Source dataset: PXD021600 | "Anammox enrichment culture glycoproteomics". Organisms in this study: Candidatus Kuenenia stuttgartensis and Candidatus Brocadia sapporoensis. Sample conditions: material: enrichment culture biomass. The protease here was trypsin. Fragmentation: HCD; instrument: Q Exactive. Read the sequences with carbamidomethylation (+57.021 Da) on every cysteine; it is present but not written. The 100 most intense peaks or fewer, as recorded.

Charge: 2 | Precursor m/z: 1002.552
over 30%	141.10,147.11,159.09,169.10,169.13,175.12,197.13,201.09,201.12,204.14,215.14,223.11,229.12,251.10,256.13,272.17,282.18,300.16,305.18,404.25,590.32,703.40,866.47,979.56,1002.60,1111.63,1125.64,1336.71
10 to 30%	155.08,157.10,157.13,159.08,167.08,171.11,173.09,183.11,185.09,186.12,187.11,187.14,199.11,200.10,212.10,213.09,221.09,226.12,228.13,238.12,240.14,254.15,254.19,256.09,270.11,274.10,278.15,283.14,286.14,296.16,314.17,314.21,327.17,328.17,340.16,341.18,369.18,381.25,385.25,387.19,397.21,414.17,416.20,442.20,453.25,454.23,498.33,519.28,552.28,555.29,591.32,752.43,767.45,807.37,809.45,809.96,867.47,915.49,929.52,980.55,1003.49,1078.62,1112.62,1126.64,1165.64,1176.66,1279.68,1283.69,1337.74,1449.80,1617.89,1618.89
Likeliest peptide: IDASPAIGNSVIYIADVTGK
Confidence in the match: 90%
Chemical formula: C89H146N22O30
Calculated mass: 2003.0575 Da
Matched intensity: 41%
Bond coverage: 16 of 19
Organism: Kuenenia stuttgartiensis
Precursor neutral mass: 2003.089 Da
Ion assignments:
147.11 y1
204.14 y2
305.18 y3
404.25 y4
519.28 y5
590.32 y6
703.40 y7
866.47 y8
979.56 y9
1078.62 y10
1165.64 y11
1336.71 y13
1449.80 y14
1617.89 y16
809.45 y16²⁺
229.12 b2
300.16 b3
387.19 b4
555.29 b6
186.12 y2-H2O
187.11 y2-NH3
369.18 b4-H2O
201.12 a2
238.12 internal ASP-H2O
256.09 internal DAS-H2O
256.13 internal ASP
274.10 internal DAS
282.18 internal PAI
286.14 internal ADV
327.17 internal ASPA
453.25 internal PAIGN
591.32 y6 13C
867.47 y8 13C
1618.89 y16 13C